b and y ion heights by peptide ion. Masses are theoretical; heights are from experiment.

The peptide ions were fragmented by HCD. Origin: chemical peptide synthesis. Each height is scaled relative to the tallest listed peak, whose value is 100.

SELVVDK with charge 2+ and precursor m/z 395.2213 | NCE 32
<pre>
147.113,39 "y1"
217.082,80 "b2"
230.642,2 "y4++"
262.140,100 "y2"
287.184,1 "y5++"
330.166,11 "b3"
361.208,88 "y3"
460.277,45 "y4"
573.361,60 "y5"
702.403,6 "y6"
</pre>

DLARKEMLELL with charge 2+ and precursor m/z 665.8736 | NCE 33
<pre>
132.102,43 "y1"
229.118,42 "b2"
245.186,83 "y2"
300.155,9 "b3"
357.201,8 "b6++"
374.229,4 "y3"
422.721,18 "b7++"
456.257,20 "b4"
479.263,39 "b8++"
543.784,100 "b9++"
551.818,4 "y9++"
584.352,15 "b5"
600.326,99 "b10++"
608.360,12 "y10++"
713.394,36 "b6"
844.435,34 "b7"
957.519,50 "b8"
1031.592,3 "y8"
1086.561,99 "b9"
1102.629,4 "y9"
1199.645,7 "b10"
</pre>

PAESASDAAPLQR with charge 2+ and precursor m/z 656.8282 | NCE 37
<pre>
169.097,100 "b2"
175.119,59 "y1"
298.140,51 "b3"
303.178,9 "y2"
385.172,13 "b4"
513.314,40 "y4"
543.241,19 "b6"
584.352,29 "y5"
655.389,76 "y6"
770.416,22 "y7"
857.448,60 "y8"
928.485,26 "y9"
1015.517,44 "y10"
1144.559,33 "y11"
1215.596,29 "y12"
</pre>

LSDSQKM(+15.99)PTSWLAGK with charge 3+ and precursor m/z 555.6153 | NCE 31
<pre>
147.113,20 "y1"
201.123,100 "b2"
204.134,24 "y2"
275.171,38 "y3"
316.150,3 "b3"
388.255,15 "y4"
430.237,12 "y8++"
531.241,4 "b5"
546.255,4 "b10++"
567.802,12 "y10++"
574.335,12 "y5"
659.336,5 "b6"
661.367,33 "y6"
675.348,17 "y12++"
732.861,38 "y13++"
776.377,74 "y14++"
806.371,4 "b7"
859.467,77 "y8"
1006.503,17 "y9"
</pre>

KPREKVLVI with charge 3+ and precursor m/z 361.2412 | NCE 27
<pre>
132.102,100 "y1"
231.170,11 "y2"
369.735,18 "b6++"
426.277,49 "b7++"
475.811,62 "b8++"
477.311,21 "y8++"
511.299,6 "b4"
639.394,6 "b5"
738.462,16 "b6"
851.546,10 "b7"
</pre>

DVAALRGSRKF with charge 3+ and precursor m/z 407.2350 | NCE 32
<pre>
166.086,1 "y1"
215.103,5 "b2"
286.140,1 "b3"
294.181,1 "y2"
375.722,1 "y6++"
432.264,3 "y7++"
467.783,13 "y8++"
503.301,100 "y9++"
537.314,1 "y4"
552.835,2 "y10++"
594.336,5 "y5"
</pre>

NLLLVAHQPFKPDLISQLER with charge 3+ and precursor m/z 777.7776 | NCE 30
<pre>
175.119,13 "y1"
228.134,75 "b2"
341.218,79 "b3"
417.246,2 "y3"
454.302,19 "b4"
535.796,19 "y9++"
545.304,3 "y4"
553.371,3 "b5"
599.843,8 "y10++"
632.336,31 "y5"
721.904,13 "y12++"
745.420,17 "y6"
761.467,7 "b7"
785.933,7 "y13++"
854.462,30 "y14++"
858.504,27 "y7"
889.525,18 "b8"
889.981,47 "y15++"
939.515,57 "y16++"
973.531,9 "y8"
996.057,71 "y17++"
1052.599,56 "y18++"
1070.584,100 "y9"
1133.647,15 "b10"
1198.679,4 "y10"
1261.742,3 "b11"
1442.800,49 "y12"
</pre>

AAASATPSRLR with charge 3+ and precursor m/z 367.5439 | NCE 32
<pre>
143.081,68 "b2"
175.119,41 "y1"
214.119,8 "b3"
288.203,8 "y2"
301.151,2 "b4"
314.698,45 "y5++"
365.222,17 "y6++"
400.741,28 "y7++"
407.214,4 "b9++"
444.257,86 "y8++"
479.775,100 "y9++"
515.294,22 "y10++"
531.336,4 "y4"
628.389,42 "y5"
729.437,6 "y6"
800.474,4 "y7"
887.506,2 "y8"
</pre>

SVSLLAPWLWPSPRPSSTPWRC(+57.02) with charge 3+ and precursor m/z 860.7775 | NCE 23
<pre>
187.108,5 "b2"
274.140,5 "b3"
387.224,7 "b4"
500.308,6 "b5"
571.345,6 "b6"
622.304,1 "y10++"
714.346,13 "y12++"
795.943,2 "b14++"
807.386,9 "y13++"
854.477,1 "b8"
863.928,3 "y14++"
956.967,3 "y15++"
1005.494,100 "y16++"
1041.012,49 "y17++"
1097.554,18 "y18++"
1154.096,2 "y19++"
1197.612,9 "y20++"
</pre>

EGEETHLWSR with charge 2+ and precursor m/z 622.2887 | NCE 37
<pre>
175.119,32 "y1"
187.071,26 "b2"
262.151,36 "y2"
316.114,12 "b3"
342.135,4 "b6++"
349.690,33 "y5++"
400.214,12 "y6++"
445.157,1 "b4"
448.230,92 "y3"
464.735,4 "y7++"
529.257,3 "y8++"
546.204,1 "b5"
557.767,11 "y9++"
561.314,100 "y4"
683.263,7 "b6"
698.373,68 "y5"
796.347,4 "b7"
799.421,48 "y6"
928.464,24 "y7"
1057.506,6 "y8"
1069.458,1 "b9"
1114.528,6 "y9"
</pre>

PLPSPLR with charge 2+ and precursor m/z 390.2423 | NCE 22
<pre>
175.119,1 "y1"
211.144,34 "b2"
285.174,28 "y5++"
341.716,3 "y6++"
385.256,2 "y3"
472.288,2 "y4"
569.341,100 "y5"
682.425,2 "y6"
</pre>

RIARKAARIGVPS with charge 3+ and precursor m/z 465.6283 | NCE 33
<pre>
106.050,7 "y1"
203.103,100 "y2"
249.169,21 "b4++"
313.216,5 "b5++"
341.230,3 "b3"
462.304,3 "b8++"
547.357,5 "b10++"
563.346,7 "y11++"
596.891,8 "b11++"
619.888,14 "y12++"
699.415,3 "y7"
770.452,6 "y8"
898.547,9 "y9"
</pre>